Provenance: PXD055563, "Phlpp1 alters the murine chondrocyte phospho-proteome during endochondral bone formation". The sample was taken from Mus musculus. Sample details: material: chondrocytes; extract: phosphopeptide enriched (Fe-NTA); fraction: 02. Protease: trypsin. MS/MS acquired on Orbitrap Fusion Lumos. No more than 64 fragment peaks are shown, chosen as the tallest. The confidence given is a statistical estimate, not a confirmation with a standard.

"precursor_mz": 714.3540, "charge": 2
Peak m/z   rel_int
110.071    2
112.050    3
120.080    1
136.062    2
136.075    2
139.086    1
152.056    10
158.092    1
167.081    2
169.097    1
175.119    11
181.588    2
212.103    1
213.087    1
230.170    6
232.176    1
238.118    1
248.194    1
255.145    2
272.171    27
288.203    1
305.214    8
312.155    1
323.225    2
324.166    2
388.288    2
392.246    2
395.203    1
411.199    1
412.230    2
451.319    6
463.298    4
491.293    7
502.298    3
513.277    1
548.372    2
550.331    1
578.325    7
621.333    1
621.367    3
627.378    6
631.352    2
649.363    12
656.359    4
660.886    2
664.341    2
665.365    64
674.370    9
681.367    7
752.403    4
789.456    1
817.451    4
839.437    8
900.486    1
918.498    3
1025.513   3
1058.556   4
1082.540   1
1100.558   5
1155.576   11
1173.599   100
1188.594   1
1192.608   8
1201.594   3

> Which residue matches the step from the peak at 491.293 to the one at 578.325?
Observed 87.032, residue mass 87.032, matched to serine (S).

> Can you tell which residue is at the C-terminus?
Arginine, i.e. R.

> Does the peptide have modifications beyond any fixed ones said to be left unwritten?
Yes, the peptide is modified: a TMTpro tag on the N-terminus and phosphorylation on S8.

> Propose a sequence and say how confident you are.
[TMTpro]-WSAPATAS[Phospho]PR
P(correct): 99%
Other contenders: none close

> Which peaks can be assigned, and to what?
m/z 158.092: y1-NH3+
m/z 169.097: int(AP)
m/z 175.119: y1+
m/z 255.145: y2-NH3+
m/z 272.171: y2+
m/z 305.214: tag ion
m/z 412.230: y4-H3PO4+
m/z 463.298: a1+
m/z 491.293: b1+
m/z 513.277: y5-H3PO4+
m/z 550.331: a2+
m/z 578.325: b2+
m/z 621.367: a3+
m/z 631.352: b3-H2O+
m/z 649.363: b3+
m/z 665.365: prec-H3PO4++
m/z 681.367: y7-H3PO4+
m/z 752.403: y8-H3PO4+
m/z 789.456: a5+
m/z 817.451: b5+
m/z 839.437: y9-H3PO4+
m/z 900.486: b6-H2O+
m/z 918.498: b6+
m/z 1058.556: b8-H3PO4+

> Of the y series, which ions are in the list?
y1 and y2.

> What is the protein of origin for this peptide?
Transmembrane protein 238 (Tmem238, A9JSM3), residues 123 to 132.

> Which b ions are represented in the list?
b1, b2, b3, b5 and b6.

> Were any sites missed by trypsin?
No missed cleavages.